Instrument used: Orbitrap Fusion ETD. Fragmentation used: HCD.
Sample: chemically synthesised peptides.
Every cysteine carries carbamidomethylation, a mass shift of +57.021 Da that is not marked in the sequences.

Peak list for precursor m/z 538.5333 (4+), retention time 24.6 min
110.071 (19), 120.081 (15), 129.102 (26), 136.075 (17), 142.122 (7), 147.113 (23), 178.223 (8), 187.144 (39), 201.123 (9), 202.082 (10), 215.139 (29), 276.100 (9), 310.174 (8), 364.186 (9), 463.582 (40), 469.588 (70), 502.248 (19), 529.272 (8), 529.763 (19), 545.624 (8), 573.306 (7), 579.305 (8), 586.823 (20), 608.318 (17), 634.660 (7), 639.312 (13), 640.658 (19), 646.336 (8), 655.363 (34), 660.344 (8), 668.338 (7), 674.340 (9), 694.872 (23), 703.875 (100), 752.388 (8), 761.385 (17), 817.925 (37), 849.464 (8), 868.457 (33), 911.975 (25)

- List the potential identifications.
  #1 LTNSTLDPHGHLILHSMHK | 99%

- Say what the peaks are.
  110.071  Imm-H
129.102  y1-H2O
147.113  y1
187.144  a2
202.082  int(NS)
215.139  b2
469.588  y12^3+
502.248  y4
545.624  y14^3+
579.305  y15^3+
586.823  y10^2+
608.318  y16^3+
639.312  y5
646.336  y17^3+
655.363  y11^2+
694.872  y12-H2O^2+
703.875  y12^2+
752.388  y6
761.385  y13^2+
817.925  y14^2+
868.457  y15^2+
911.975  y16^2+

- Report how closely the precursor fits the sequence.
  The calculated m/z comes out at 538.5336, for an error of -0.6 ppm.

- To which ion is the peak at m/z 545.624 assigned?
  The peak at m/z 545.624 is y14^3+: the last 14 residues (LDPHGHLILHSMHK), charge 3+.